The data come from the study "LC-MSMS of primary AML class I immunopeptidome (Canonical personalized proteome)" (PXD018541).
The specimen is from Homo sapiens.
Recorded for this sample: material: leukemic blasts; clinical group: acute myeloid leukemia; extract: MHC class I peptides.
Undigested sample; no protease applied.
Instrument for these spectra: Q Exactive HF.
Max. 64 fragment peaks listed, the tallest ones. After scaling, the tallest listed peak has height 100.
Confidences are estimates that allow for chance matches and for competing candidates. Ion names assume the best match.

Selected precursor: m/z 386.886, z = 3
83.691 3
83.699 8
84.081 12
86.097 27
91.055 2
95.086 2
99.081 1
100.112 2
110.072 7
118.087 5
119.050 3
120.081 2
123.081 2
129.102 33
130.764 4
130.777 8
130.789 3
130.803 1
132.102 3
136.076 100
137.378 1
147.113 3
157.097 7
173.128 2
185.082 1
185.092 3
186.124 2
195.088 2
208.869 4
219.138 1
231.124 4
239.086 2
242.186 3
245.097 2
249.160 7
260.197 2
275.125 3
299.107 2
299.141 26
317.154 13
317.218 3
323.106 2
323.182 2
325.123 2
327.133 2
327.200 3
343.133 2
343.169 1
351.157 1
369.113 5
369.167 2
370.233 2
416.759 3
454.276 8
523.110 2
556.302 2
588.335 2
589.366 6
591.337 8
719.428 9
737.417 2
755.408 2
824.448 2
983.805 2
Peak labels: 132.102 = y1, 260.197 = y2, 317.218 = y3, 454.276 = y4, 591.337 = y5, 719.428 = y6, 416.759 = y7^2+, 327.133 = b2, 242.186 = y2-H2O, 299.141 = a2, 186.124 = internal GK, 195.088 = internal HG, 275.125 = internal HH, 323.182 = internal HGK, 84.081 = K-NH3 immonium, 86.097 = L/I immonium, 110.072 = H immonium, 136.076 = Y immonium
Candidate: YYLKHHGKL
Posterior probability: 0.99
Modifications: none
Monoisotopic mass: 1157.6346 Da
Species: Homo sapiens
Measured neutral mass: 1157.636 Da